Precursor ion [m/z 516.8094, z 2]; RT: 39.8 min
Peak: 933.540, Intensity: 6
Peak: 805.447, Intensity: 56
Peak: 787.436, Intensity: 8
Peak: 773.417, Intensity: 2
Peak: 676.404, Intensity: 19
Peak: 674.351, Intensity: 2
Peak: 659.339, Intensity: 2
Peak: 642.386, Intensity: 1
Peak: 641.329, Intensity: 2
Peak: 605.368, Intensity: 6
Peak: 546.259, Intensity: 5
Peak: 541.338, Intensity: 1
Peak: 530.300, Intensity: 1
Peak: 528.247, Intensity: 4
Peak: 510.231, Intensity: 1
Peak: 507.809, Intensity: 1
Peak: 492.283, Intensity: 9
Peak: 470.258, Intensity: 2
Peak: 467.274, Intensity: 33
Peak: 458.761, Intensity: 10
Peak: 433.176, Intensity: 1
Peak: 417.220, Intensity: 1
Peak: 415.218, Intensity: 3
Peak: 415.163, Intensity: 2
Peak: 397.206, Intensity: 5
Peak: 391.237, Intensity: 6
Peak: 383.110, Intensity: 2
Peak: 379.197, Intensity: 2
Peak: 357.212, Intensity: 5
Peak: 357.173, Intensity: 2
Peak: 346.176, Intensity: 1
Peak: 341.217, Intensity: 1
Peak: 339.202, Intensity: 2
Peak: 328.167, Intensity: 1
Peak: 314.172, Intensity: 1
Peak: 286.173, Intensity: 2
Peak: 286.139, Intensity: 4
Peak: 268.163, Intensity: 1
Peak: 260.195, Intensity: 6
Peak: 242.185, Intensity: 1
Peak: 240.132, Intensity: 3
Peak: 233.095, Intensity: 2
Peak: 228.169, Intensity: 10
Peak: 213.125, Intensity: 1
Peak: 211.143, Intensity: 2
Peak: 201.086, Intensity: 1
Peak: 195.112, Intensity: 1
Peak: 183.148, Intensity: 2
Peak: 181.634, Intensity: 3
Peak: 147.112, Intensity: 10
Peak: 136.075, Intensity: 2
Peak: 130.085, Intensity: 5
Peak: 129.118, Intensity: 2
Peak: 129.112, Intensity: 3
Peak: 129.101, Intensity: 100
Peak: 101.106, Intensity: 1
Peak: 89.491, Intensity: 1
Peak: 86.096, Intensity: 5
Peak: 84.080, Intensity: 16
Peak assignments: 84.080 Imm-K-17, 86.096 Imm-L/I, 101.106 Imm-K, 129.101 y1-18, 130.085 y1-17, 147.112 y1, 201.086 int(EA), 211.143 b2-17, 228.169 b2, 233.095 int(TM), 242.185 y2-18, 260.195 y2, 268.163 int(ALT-18), 286.173 int(ALT), 314.172 int(EAL), 328.167 int(LTM-18), 339.202 b3-18, 346.176 int(LTM), 357.212 b3, 391.237 y3, 415.218 int(EALT), 458.761 y8-17(2+), 467.274 y8(2+), 492.283 y4, 507.809 precursor-18(2+), 541.338 b5, 605.368 y5, 642.386 b6, 676.404 y6, 773.417 b7, 787.436 y7-18, 805.447 y7, 933.540 y8
Peptide call: VKEALTMLK 0.99
Monoisotopic mass: 1031.6049 Da; Matched intensity: 85%; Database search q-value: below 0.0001; Neutral mass: 1031.604 Da

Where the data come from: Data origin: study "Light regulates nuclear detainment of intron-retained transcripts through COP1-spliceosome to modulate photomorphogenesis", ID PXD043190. The sample analysed here came from Arabidopsis thaliana. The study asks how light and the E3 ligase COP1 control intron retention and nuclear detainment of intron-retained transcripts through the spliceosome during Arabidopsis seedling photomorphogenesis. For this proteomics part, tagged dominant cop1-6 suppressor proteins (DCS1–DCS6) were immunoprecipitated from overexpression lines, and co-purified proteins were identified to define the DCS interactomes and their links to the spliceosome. Experimental condition: genotype: DCS1 overexpression (YFP tag); treatment: immunoprecipitation bait DCS1 (YFP tag). Cleaved with trypsin. For these measurements the instrument was Orbitrap Fusion and fragmentation was done by HCD.